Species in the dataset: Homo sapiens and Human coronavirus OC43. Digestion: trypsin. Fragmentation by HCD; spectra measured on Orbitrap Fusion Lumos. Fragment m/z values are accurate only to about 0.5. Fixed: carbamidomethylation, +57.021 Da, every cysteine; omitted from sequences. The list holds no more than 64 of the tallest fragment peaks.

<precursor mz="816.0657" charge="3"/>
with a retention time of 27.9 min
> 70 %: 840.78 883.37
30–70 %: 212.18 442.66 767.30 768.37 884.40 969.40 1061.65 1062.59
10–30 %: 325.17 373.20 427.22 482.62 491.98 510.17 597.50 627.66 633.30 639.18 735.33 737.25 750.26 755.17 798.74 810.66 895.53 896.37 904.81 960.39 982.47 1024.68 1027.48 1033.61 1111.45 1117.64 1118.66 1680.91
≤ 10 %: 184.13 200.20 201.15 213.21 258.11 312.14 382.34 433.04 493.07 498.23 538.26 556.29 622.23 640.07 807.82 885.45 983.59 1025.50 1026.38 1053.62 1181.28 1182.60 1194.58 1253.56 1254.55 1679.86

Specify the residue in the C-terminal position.
Lysine, symbol K.

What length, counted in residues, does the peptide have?
22 residues long.

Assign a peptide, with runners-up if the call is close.
PNIGQEQPVDDAAEVPQREPEK (confidence 0.99)

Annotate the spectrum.
184.13: a2
212.18: b2
258.11: y2-H2O
325.17: b3
373.20: y3
442.66: y7++
491.98: y8++
510.17: b5
556.29: y9++
622.23: b6-NH3
627.66: y11++
639.18: b6
750.26: b7-NH3
767.30: b7
840.78: y15++
883.37: y7
884.40: y7 M+1
904.81: y16++
969.40: y17++
982.47: y8
983.59: y8 M+1
1061.65: y19++
1111.45: y9
1182.60: y10
1253.56: y11
1679.86: y15

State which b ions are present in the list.
b2, b3, b5, b6 and b7.

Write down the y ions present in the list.
y3, y7, y8, y9, y10, y11, y15, y16, y17 and y19.

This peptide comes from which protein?
Protein OS-9 (OS9, Q13438, Homo sapiens), residues 381 to 402.

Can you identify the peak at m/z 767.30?
That's b7 at m/z 767.30, in other words the first 7 residues (PNIGQEQ), charge 1+.